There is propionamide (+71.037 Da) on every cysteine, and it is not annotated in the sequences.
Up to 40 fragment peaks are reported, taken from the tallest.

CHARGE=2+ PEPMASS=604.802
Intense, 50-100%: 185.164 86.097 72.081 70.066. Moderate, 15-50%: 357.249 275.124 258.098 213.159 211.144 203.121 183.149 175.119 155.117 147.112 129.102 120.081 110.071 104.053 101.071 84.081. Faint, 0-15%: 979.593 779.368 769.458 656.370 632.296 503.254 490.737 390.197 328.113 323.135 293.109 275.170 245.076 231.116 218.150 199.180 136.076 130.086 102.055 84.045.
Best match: HHPDLIFCR
Confidence: strong
Mods: only the fixed ones; Formula: C54H81N17O13S; Monoisotopic mass: 1207.5920 Da; Matched intensity: 31%; Backbone bonds with an ion: 2 of 8; Source protein: PHD finger-like domain-containing protein 5A (PHF5A, Q7RTV0); Position in protein: 4-12
Annotated peaks:
* 175.119 = y1+
* 275.124 = b2+
* 70.066 = imm. P
* 86.097 = imm. L/I
* 110.071 = imm. H
* 120.081 = imm. F
Another precursor seems to contribute: DDPIISTHLAK, 2+, precursor 605.33. Ions: y1+ 147.112, y2+ 218.150, b3+ 328.113, y6+ 656.370, y7+ 769.458, y9+ 979.593

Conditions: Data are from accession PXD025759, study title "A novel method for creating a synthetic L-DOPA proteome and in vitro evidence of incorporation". Sampled organism(s): Homo sapiens. Conditions of this sample: strain: SH-SY5Y; material: cell lysate tryptic digest (pooled, untreated cells); treatment: none (unconverted control digest); dose: none. The peptides come from proteins digested with trypsin. The peptides were measured on Q Exactive.